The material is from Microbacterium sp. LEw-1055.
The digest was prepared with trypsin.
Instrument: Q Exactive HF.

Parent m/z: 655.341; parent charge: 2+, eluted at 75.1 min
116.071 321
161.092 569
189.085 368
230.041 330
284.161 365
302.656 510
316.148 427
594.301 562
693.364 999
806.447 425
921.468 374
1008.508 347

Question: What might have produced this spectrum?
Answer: STLSDLVYAQGR
Assignment confidence: near certain

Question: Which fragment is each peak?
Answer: {"594.30": "y5", "693.36": "y6", "806.45": "y7", "921.47": "y8", "1008.51": "y9", "189.09": "b2", "284.16": "b3-H2O", "161.09": "a2", "316.15": "internal LSD"}

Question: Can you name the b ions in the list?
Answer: b2.